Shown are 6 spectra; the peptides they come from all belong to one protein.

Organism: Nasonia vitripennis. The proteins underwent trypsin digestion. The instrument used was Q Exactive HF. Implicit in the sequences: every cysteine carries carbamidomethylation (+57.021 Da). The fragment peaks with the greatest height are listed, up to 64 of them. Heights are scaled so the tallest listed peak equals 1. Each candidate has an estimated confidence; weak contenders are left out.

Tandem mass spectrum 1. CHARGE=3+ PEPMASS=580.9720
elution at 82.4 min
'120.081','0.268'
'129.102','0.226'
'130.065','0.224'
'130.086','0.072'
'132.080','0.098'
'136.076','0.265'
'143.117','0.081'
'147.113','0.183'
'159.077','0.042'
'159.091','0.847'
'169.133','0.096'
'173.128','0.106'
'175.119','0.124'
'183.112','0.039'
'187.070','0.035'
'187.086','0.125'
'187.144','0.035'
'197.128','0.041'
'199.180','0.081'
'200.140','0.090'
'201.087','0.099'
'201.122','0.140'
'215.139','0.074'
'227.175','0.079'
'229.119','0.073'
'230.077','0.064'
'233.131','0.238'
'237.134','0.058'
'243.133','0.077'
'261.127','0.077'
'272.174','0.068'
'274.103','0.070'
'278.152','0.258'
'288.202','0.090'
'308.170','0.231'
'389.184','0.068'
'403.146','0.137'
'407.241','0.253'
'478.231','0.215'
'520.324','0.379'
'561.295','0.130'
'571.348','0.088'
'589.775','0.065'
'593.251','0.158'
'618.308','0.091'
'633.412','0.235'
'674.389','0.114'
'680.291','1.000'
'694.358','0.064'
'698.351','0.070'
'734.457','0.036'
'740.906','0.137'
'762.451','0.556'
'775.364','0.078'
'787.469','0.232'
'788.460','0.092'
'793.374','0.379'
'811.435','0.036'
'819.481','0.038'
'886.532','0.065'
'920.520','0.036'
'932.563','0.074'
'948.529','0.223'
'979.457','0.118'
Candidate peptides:
* AVHVLLEWLSDAEMK | 99%
Ions assigned: 129.10 = y1-H2O; 130.09 = y1-NH3; 143.12 = a2; 147.11 = y1; 159.08 = DA-CO internal; 159.09 = imm(W); 173.13 = LS-CO internal; 183.11 = LS-H2O internal; 187.07 = DA internal; 199.18 = LL-CO internal; 201.09 = AE internal; 201.12 = LS internal; 215.14 = LE-CO internal; 227.18 = LL internal; 237.13 = VH internal; 243.13 = LE internal; 261.13 = y2-NH3; 274.10 = SDA internal; 278.15 = y2; 308.17 = b3; 389.18 = y3-H2O; 403.15 = SDAE internal; 407.24 = b4; 478.23 = y4; 520.32 = b5; 633.41 = b6; 680.29 = y6; 734.46 = a7; 762.45 = b7; 775.36 = y7-H2O; 793.37 = y7; 948.53 = b8; 979.46 = y8

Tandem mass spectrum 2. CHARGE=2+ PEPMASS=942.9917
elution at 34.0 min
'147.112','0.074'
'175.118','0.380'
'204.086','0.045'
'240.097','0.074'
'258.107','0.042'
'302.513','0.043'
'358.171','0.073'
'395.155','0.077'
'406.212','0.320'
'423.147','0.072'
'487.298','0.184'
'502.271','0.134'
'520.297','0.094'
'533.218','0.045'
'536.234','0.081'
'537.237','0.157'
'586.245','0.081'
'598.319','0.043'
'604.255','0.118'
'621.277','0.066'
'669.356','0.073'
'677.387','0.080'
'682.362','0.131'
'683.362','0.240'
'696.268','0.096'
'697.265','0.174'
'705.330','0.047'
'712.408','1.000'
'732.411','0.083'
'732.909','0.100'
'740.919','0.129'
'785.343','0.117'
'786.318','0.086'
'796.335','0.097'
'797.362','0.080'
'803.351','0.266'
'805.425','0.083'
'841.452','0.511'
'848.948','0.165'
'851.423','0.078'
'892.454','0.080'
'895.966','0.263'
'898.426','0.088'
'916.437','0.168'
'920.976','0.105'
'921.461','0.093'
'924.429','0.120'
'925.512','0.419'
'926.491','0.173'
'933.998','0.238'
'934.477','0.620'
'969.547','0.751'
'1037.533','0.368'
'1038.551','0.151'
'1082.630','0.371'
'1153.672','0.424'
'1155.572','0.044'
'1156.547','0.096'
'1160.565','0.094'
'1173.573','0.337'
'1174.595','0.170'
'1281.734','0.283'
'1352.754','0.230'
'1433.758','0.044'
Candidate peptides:
* TSSEQAQAIKEPLGGVNR | 99%
Ions assigned: 175.12 = y1; 258.11 = b3-H2O; 502.27 = y5; 533.22 = b5; 586.25 = b6-H2O; 604.26 = b6; 683.36 = b13-H2O 2+; 712.41 = y7; 740.92 = y14 2+; 785.34 = b8-H2O; 786.32 = b8-NH3; 803.35 = b8; 805.43 = y15 2+; 841.45 = y8; 848.95 = y16 2+; 892.45 = y17 2+; 898.43 = b9-H2O; 916.44 = b9; 934.48 = parent-NH3 2+; 969.55 = y9; 1082.63 = y10; 1153.67 = y11; 1155.57 = b11-H2O; 1156.55 = b11-NH3; 1173.57 = b11; 1281.73 = y12; 1352.75 = y13

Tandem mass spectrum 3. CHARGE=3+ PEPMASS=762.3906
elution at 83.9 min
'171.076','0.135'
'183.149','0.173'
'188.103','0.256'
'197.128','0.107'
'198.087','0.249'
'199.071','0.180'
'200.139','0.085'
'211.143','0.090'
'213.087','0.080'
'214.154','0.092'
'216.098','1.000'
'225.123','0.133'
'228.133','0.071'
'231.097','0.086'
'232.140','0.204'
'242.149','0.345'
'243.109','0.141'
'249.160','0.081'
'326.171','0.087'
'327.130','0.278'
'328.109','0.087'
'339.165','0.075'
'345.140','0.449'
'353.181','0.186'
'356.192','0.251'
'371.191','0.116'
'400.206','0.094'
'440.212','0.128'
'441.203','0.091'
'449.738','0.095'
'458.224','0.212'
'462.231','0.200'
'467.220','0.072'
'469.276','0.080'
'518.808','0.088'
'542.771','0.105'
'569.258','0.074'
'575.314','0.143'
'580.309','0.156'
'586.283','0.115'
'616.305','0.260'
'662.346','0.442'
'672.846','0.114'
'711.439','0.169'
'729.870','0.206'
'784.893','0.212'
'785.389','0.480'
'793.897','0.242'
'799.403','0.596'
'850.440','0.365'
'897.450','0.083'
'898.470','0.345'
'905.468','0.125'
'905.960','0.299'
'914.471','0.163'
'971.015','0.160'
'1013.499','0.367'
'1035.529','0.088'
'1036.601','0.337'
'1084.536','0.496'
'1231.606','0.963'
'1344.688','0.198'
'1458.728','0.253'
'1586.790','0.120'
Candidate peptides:
* NTELQIQNIFADVHSLTEGR | 99%
Ions assigned: 188.10 = a2; 198.09 = b2-H2O; 199.07 = b2-NH3; 200.14 = NI-CO internal; 213.09 = TE-H2O internal; 214.15 = LQ-CO internal; 216.10 = b2; 228.13 = NI internal; 231.10 = TE internal; 232.14 = y2; 242.15 = LQ internal; 243.11 = QN internal; 327.13 = b3-H2O; 345.14 = b3; 353.18 = ELQ-H2O internal; 356.19 = IQN internal; 371.19 = ELQ internal; 400.21 = y7 2+; 440.21 = b4-H2O; 449.74 = y8 2+; 458.22 = b4; 462.23 = y4; 469.28 = IQNI internal; 542.77 = y10 2+; 569.26 = b5-NH3; 575.31 = y5; 586.28 = b5; 616.31 = y11 2+; 662.35 = y6; 672.85 = y12 2+; 729.87 = y13 2+; 784.89 = y14-H2O 2+; 785.39 = y14-NH3 2+; 793.90 = y14 2+; 799.40 = y7; 850.44 = y15 2+; 898.47 = y8; 905.47 = y16-H2O 2+; 905.96 = y16-NH3 2+; 914.47 = y16 2+; 971.02 = y17 2+; 1013.50 = y9; 1035.53 = y18 2+; 1084.54 = y10; 1231.61 = y11; 1344.69 = y12; 1458.73 = y13; 1586.79 = y14

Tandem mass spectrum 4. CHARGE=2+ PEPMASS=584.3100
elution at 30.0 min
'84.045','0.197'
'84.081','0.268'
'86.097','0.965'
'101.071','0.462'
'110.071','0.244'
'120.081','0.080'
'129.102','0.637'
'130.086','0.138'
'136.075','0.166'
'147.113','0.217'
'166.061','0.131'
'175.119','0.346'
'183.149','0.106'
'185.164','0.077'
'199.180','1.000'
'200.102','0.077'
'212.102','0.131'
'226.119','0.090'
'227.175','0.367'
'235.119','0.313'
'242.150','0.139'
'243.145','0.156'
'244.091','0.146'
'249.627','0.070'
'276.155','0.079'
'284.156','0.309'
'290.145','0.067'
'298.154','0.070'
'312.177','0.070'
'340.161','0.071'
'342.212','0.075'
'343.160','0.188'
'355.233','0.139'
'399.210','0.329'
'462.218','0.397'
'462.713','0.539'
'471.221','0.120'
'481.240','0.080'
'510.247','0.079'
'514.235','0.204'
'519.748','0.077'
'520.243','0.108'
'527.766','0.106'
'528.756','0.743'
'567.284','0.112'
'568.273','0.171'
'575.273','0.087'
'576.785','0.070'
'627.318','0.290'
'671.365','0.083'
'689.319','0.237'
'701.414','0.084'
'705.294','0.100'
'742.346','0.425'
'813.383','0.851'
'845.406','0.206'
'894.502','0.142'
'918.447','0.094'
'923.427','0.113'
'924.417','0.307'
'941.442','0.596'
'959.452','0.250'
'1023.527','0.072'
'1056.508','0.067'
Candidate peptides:
* LLQADLDSHR | 99%
Ions assigned: 84.05 = imm(Q-NH3); 86.10 = imm(L/I); 101.07 = imm(Q); 110.07 = imm(H); 175.12 = y1; 199.18 = a2; 200.10 = QA internal; 227.18 = b2; 242.15 = LQ internal; 312.18 = y2; 355.23 = b3; 399.21 = y3; 462.22 = y8-H2O 2+; 462.71 = y8-NH3 2+; 471.22 = y8 2+; 514.24 = y4; 527.77 = y9 2+; 627.32 = y5; 742.35 = y6; 813.38 = y7; 923.43 = y8-H2O; 924.42 = y8-NH3; 941.44 = y8

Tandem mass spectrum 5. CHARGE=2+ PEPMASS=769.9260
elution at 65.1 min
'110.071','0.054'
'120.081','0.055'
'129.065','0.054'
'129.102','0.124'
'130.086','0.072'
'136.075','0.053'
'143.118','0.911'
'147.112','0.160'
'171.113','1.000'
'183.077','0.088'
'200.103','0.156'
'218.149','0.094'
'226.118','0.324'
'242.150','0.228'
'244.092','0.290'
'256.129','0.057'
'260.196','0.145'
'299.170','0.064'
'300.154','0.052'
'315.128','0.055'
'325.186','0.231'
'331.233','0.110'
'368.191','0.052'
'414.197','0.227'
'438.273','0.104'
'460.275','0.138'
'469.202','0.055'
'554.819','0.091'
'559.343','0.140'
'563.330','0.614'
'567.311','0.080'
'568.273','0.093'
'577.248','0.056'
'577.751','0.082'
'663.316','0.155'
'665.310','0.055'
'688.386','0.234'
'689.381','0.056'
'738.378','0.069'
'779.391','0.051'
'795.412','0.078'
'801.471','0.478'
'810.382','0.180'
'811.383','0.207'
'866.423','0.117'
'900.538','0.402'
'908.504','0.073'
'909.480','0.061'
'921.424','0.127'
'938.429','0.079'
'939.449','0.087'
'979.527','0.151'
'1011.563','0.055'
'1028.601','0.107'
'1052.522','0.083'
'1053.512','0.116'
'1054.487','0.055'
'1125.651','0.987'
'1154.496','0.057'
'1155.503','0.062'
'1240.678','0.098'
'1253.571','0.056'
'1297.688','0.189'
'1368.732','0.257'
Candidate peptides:
* AVAGDPQVIEVELAK | 99%
Ions assigned: 129.07 = AG internal; 129.10 = y1-H2O; 130.09 = y1-NH3; 143.12 = a2; 147.11 = y1; 171.11 = b2; 218.15 = y2; 226.12 = PQ internal; 242.15 = b3; 244.09 = AGD internal; 299.17 = b4; 325.19 = PQV internal; 331.23 = y3; 414.20 = b5; 438.27 = PQVI internal; 460.28 = y4; 554.82 = y10-NH3 2+; 559.34 = y5; 563.33 = y10 2+; 567.31 = PQVIE internal; 688.39 = y6; 738.38 = b8; 801.47 = y7; 900.54 = y8; 1011.56 = y9-NH3; 1028.60 = y9; 1125.65 = y10; 1240.68 = y11; 1297.69 = y12; 1368.73 = y13

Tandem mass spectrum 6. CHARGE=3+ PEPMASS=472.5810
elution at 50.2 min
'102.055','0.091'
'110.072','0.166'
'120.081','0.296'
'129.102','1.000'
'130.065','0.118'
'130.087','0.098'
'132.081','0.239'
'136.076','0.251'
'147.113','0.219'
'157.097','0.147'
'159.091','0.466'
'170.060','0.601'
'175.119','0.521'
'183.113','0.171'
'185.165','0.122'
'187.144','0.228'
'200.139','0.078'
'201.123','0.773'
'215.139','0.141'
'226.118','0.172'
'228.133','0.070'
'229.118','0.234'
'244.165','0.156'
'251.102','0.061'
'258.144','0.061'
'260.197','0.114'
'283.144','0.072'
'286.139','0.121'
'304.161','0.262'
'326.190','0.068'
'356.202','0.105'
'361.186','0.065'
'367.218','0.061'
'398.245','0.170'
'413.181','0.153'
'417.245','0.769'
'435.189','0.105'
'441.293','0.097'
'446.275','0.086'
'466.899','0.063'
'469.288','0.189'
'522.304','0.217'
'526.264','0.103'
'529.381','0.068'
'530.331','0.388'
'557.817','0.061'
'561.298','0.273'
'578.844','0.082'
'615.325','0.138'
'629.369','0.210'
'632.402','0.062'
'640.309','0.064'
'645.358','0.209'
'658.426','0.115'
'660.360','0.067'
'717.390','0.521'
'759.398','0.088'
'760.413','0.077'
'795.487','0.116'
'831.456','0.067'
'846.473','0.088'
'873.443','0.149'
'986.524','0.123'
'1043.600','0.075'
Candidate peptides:
* WDKLNNDLLER | 99%
Ions assigned: 102.06 = imm(E); 159.09 = imm(W); 175.12 = y1; 304.16 = y2; 413.18 = b3-NH3; 417.25 = y3; 435.19 = b7-NH3 2+; 466.90 = parent-NH3 3+; 526.26 = b4-NH3; 530.33 = y4; 557.82 = y9 2+; 615.33 = y10 2+; 640.31 = b5-NH3; 645.36 = y5; 759.40 = y6; 873.44 = y7; 986.52 = y8
Apparently also in the isolation window: GVTLTFHEILKR, charge 3, m/z 471.95; its peaks: 157.10 = b2; 258.14 = b3; 529.38 = y4; 658.43 = y5; 795.49 = y6; 1043.60 = y8

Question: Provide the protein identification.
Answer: Microtubule-actin cross-linking factor 1 (A0A7M7Q4I4).